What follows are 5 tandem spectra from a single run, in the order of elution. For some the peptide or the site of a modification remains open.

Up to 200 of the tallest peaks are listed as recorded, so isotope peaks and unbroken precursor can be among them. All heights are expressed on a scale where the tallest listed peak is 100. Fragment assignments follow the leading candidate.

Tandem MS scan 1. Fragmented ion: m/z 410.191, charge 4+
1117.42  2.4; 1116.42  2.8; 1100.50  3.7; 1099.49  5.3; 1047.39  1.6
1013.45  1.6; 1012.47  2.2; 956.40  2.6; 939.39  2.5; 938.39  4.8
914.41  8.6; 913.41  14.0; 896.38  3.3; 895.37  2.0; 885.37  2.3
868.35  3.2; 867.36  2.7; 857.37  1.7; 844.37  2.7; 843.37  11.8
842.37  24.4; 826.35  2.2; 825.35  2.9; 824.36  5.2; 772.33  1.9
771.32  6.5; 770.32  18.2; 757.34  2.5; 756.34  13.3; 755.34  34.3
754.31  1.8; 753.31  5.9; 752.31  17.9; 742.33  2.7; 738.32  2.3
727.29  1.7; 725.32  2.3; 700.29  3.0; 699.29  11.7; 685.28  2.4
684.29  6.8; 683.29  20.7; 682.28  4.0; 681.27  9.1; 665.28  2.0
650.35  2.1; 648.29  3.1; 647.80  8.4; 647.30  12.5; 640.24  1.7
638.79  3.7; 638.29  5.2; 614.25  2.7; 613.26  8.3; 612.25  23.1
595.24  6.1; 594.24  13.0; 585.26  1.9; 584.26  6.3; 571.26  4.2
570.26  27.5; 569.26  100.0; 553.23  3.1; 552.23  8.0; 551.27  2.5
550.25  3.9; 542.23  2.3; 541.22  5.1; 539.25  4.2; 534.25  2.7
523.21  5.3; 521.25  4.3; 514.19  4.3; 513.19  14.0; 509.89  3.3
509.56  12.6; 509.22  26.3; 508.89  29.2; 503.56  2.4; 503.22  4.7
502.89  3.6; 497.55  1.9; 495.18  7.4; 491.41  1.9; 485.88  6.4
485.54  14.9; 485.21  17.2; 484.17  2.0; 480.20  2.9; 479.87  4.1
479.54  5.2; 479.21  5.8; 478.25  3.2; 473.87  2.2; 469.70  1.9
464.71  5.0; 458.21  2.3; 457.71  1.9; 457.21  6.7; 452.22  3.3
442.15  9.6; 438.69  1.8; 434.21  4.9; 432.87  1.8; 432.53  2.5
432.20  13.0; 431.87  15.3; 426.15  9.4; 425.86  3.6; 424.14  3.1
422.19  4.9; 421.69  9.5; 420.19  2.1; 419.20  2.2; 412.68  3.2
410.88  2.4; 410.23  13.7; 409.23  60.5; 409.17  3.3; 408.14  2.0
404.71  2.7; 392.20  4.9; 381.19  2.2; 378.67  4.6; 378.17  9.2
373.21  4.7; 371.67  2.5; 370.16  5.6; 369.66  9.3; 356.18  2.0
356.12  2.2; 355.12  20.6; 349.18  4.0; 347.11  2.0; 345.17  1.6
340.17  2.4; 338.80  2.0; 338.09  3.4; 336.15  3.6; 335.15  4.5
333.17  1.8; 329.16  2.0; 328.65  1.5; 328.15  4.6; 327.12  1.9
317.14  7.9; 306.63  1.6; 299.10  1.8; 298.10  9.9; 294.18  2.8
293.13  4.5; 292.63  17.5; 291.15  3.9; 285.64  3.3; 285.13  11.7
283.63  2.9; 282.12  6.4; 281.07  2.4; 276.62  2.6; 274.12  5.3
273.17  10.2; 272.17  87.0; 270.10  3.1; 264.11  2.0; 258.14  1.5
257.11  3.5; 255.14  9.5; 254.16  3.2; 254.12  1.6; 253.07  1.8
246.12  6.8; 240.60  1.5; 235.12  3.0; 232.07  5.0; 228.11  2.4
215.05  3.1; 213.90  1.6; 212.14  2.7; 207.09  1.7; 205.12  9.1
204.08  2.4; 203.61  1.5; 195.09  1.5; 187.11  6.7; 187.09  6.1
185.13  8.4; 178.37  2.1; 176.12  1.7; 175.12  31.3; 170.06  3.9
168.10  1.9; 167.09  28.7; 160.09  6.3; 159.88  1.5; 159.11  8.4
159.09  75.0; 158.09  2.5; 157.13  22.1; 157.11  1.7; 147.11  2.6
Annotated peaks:
175.12,y1 +R
272.17,y2 +P
205.12,y3++ +H
569.26,y4 +C[Carbamidomethyl]
285.13,y4++
755.34,y5 +W
378.17,y5++
842.37,y6 +S
421.69,y6++
913.41,y7 +A
457.21,y7++
1012.47,y8 +V
550.25,y9++ +S
647.30,y10++ +H[Carbamidomethyl]
431.87,y10+++
485.21,y11+++ +C[Carbamidomethyl]
508.89,y12+++ +A
185.13,b2 +LA
157.11,y1-H2O
158.09,y1-NH3
254.16,y2-H2O
255.14,y2-NH3
392.20,y3-NH3
552.23,y4-NH3
276.62,y4-NH3++
369.66,y5-NH3++
824.36,y6-H2O
412.68,y6-H2O++
896.38,y7-NH3
638.29,y10-H2O++
157.13,a2
159.11,int. SV-CO
187.11,int. SV
204.08,int. AC[Carbamidomethyl]-CO
232.07,int. AC[Carbamidomethyl]
235.12,int. HP
246.12,int. SW-CO
254.12,int. H[Carbamidomethyl]S-CO
258.14,int. SVA
264.11,int. H[Carbamidomethyl]S-H2O
270.10,int. C[Carbamidomethyl]H-CO
274.12,int. SW
282.12,int. H[Carbamidomethyl]S
298.10,int. C[Carbamidomethyl]H
327.12,int. C[Carbamidomethyl]H[Carbamidomethyl]-CO
347.11,int. WC[Carbamidomethyl]
355.12,int. C[Carbamidomethyl]H[Carbamidomethyl]
381.19,int. H[Carbamidomethyl]SV
424.14,int. C[Carbamidomethyl]H[Carbamidomethyl]S-H2O
426.15,int. AC[Carbamidomethyl]H[Carbamidomethyl]
442.15,int. C[Carbamidomethyl]H[Carbamidomethyl]S
452.22,int. H[Carbamidomethyl]SVA
484.17,int. WC[Carbamidomethyl]H
513.19,int. AC[Carbamidomethyl]H[Carbamidomethyl]S
541.22,int. C[Carbamidomethyl]H[Carbamidomethyl]SV
159.09,immonium W
160.09,immonium W M+1
176.12,y1 M+1
273.17,y2 M+1
285.64,y4++ M+1
356.12,int. C[Carbamidomethyl]H[Carbamidomethyl] M+1
370.16,y5-NH3++ M+1
378.67,y5++ M+1
422.19,y6++ M+1
432.20,y10+++ M+1
432.53,y10+++ M+2
432.87,y10+++ M+3
457.71,y7++ M+1
485.54,y11+++ M+1
485.88,y11+++ M+2
509.22,y12+++ M+1
509.56,y12+++ M+2
509.89,y12+++ M+3
514.19,int. AC[Carbamidomethyl]H[Carbamidomethyl]S M+1
542.23,int. C[Carbamidomethyl]H[Carbamidomethyl]SV M+1
570.26,y4 M+1
647.80,y10++ M+1
756.34,y5 M+1
843.37,y6 M+1
844.37,y6 M+2
914.41,y7 M+1
Best candidate: LAC[Carbamidomethyl]H[Carbamidomethyl]SVASWC[Carbamidomethyl]HPR
Probability: 85%

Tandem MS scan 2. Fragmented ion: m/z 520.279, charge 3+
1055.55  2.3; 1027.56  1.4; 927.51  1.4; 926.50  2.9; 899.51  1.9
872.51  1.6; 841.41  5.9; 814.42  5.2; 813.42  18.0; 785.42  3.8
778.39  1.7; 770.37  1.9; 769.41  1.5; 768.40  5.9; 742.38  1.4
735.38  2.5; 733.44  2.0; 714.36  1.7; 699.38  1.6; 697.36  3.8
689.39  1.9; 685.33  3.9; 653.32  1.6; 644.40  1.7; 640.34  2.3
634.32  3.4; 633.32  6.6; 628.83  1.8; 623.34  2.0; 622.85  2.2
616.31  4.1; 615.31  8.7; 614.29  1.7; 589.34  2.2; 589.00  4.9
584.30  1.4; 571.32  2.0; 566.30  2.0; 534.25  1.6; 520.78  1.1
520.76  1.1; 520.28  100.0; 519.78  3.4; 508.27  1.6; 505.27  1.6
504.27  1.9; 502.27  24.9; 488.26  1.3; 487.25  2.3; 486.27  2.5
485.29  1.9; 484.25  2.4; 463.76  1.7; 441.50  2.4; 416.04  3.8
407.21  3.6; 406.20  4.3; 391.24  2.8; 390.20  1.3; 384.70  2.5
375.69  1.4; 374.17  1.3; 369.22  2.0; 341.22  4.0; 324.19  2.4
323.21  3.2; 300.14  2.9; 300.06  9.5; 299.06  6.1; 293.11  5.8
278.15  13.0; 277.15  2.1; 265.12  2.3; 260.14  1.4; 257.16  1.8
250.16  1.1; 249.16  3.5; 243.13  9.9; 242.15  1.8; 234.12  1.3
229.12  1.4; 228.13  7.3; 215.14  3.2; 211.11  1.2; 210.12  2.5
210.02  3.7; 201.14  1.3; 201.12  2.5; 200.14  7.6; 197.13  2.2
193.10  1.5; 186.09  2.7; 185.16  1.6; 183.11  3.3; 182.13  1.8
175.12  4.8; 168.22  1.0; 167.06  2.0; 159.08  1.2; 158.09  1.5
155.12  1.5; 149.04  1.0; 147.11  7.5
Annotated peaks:
175.12,y1 +R
614.29,y6
685.33,y7 +A
813.42,y8 +K
407.21,y8++
926.50,y9 +L
463.76,y9++
1055.55,y10 +E
228.13,b2 +QV
341.22,b3 +I
504.27,b4 +Y
633.32,b5 +E
158.09,y1-NH3
210.12,b2-H2O
211.11,b2-NH3
323.21,b3-H2O
324.19,b3-NH3
486.27,b4-H2O
487.25,b4-NH3
615.31,b5-H2O
571.32,b11-NH3++
200.14,a2
520.28,p+++
186.09,int. AGG
257.16,int. KAG
406.20,int. IYE
505.27,int. VIYE
201.14,a2 M+1
488.26,b4-NH3 M+1
616.31,b5-H2O M+1
634.32,b5 M+1
814.42,y8 M+1
927.51,y9 M+1
Best candidate: QVIYELKAGGVD[Dehydrated]ER
Probability: 65%
Alternative assignments: QVIYELKAGGVDE[Dehydrated]R - 20%
Too few site-determining ions to place the modification firmly.

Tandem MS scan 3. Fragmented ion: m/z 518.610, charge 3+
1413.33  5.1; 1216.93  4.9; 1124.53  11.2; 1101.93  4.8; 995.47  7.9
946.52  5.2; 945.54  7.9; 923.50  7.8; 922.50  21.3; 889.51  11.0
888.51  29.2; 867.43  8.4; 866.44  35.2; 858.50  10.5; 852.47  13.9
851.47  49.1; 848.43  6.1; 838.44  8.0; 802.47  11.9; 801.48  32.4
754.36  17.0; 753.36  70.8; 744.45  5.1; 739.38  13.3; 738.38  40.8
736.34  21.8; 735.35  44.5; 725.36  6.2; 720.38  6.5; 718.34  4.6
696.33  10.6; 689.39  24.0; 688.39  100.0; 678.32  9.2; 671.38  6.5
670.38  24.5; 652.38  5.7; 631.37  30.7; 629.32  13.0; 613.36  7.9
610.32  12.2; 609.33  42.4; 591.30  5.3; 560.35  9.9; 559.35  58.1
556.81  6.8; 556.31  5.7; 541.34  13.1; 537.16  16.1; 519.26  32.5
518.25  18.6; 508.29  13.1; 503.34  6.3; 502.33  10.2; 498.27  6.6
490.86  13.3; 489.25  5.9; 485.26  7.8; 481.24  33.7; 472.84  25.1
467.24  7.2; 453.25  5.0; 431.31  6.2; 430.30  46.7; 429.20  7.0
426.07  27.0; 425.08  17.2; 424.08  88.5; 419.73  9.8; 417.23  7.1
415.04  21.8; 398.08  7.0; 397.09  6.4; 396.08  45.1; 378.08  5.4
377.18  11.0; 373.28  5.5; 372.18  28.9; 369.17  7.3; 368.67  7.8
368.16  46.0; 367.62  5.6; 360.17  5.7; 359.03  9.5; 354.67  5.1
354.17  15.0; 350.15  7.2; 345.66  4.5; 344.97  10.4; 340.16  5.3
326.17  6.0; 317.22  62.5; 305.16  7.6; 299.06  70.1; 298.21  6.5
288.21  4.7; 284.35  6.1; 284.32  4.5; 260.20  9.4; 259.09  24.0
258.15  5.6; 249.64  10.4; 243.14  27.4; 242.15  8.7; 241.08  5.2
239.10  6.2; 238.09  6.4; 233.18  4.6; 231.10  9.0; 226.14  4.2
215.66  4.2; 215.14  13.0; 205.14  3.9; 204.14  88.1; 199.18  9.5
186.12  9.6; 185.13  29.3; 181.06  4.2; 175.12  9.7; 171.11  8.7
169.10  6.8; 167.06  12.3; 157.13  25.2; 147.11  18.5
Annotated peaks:
204.14,y1 +K[Carbamidomethyl]
317.22,y2 +I
430.30,y3 +L
215.66,y3++
559.35,y4 +E
688.39,y5 +E
801.48,y6 +L
858.50,y7 +G
945.54,y8 +S
231.10,b2 +TE
368.16,b3 +H
481.24,b4 +I
305.16,b5++ +Q
696.33,b6 +S
753.36,b7 +G
377.18,b7++
866.44,b8 +L
1124.53,b10 +EE
186.12,y1-H2O
541.34,y4-H2O
670.38,y5-H2O
350.15,b3-H2O
678.32,b6-H2O
735.35,b7-H2O
736.34,b7-NH3
368.67,b7-NH3++
848.43,b8-H2O
489.25,b9-H2O++
340.16,a3
453.25,a4
725.36,a7
838.44,a8
171.11,int. GL
215.14,int. LE-CO
241.08,int. EE-H2O
242.15,int. IQ
243.14,int. LE
258.15,int. SGL
259.09,int. EE
372.18,int. LEE
429.20,int. GLEE
485.26,int. LEEL
205.14,y1 M+1
369.17,b3 M+1
431.31,y3 M+1
560.35,y4 M+1
671.38,y5-H2O M+1
689.39,y5 M+1
754.36,b7 M+1
802.47,y6 M+1
Best candidate: TEHIQSGLEELIK[Carbamidomethyl]
Probability: 50%
Alternative assignments: TEHIQSGLEE[Carbamidomethyl]LIK - 15%
Too few site-determining ions to place the modification firmly.

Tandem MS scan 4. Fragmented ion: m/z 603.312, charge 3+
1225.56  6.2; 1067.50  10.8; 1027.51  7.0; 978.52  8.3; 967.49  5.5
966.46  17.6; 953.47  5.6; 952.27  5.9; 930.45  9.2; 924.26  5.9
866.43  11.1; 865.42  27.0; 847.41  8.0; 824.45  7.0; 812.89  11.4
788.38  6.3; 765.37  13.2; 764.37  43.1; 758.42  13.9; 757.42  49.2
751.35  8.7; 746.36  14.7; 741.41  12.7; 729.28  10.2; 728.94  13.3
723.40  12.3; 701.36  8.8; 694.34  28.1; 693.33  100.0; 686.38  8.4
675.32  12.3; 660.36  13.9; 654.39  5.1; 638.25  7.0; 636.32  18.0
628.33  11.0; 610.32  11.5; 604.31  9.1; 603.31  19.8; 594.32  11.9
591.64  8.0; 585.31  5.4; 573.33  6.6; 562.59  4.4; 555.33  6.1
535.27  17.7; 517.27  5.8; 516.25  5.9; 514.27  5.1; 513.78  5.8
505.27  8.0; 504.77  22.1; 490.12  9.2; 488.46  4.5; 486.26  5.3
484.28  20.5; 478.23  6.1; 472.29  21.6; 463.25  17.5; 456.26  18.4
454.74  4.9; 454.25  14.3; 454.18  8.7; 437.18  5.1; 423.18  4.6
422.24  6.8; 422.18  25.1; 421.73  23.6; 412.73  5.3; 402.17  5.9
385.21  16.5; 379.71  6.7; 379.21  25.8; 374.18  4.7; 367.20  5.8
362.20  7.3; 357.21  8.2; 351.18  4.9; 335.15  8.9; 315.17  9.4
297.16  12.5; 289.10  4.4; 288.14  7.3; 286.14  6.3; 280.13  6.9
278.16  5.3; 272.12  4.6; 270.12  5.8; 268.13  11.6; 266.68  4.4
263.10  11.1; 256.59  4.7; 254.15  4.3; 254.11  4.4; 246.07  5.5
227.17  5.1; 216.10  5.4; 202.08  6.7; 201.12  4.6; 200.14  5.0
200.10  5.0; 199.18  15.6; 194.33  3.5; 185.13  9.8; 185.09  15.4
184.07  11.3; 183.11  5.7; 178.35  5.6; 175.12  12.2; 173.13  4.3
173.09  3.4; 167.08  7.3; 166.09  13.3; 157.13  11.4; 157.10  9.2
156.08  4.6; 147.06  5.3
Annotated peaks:
175.12,y1 +R
335.15,y2 +C[Carbamidomethyl]
422.18,y3 +S
535.27,y4 +L
636.32,y5 +T
693.33,y6 +G
764.37,y7 +A
865.42,y8 +T
966.46,y9 +T
185.09,b2 +PS
272.12,b3 +S
385.21,b4 +L
484.28,b5 +V
628.33,b7 +GS
741.41,b8 +I
675.32,y6-H2O
746.36,y7-H2O
847.41,y8-H2O
167.08,b2-H2O
254.11,b3-H2O
367.20,b4-H2O
610.32,b7-H2O
723.40,b8-H2O
824.45,b9-H2O
157.10,a2
357.21,a4
603.31,p+++
173.09,int. TA
173.13,int. SL-CO
183.11,int. SL-H2O
201.12,int. SL
694.34,y6 M+1
765.37,y7 M+1
866.43,y8 M+1
Best candidate: PSSLVGSITTTAGTLSC[Carbamidomethyl]R
Probability: 99%

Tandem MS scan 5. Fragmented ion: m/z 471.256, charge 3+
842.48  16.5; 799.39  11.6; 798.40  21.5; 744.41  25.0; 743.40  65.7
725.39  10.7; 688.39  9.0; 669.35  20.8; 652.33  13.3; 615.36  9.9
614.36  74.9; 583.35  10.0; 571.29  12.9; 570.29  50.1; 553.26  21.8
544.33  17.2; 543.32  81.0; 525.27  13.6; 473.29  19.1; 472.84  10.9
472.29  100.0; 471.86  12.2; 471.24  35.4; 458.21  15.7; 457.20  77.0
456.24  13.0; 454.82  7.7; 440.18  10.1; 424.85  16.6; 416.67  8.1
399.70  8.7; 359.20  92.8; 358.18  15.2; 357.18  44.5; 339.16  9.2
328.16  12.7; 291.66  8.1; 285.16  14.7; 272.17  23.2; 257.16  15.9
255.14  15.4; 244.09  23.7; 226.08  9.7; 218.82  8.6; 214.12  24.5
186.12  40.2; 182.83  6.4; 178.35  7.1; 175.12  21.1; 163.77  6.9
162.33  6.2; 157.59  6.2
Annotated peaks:
175.12,y1 +R
272.17,y2 +P
359.20,y3 +S
543.32,y5 +AL
614.36,y6 +A
743.40,y7 +E
842.48,y8 +V
214.12,b2 +[Carbamidomethyl]-GV
328.16,b3 +N
457.20,b4 +E
570.29,b5 +L
669.35,b6 +V
798.40,b7 +E
255.14,y2-NH3
725.39,y7-H2O
440.18,b4-NH3
553.26,b5-NH3
652.33,b6-NH3
186.12,a2
226.08,int. NE-H2O
244.09,int. NE
339.16,int. NEL-H2O
357.18,int. NEL
456.24,int. VNEL
471.24,int. ELVE
358.18,int. NEL M+1
458.21,b4 M+1
571.29,b5 M+1
615.36,y6 M+1
744.41,y7 M+1
Best candidate: [Carbamidomethyl]-GVNELVEAALSPR
Probability: 60%

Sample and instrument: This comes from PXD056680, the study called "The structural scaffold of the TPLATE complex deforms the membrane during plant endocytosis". The specimen is from Arabidopsis thaliana. Proteolytic enzyme: trypsin.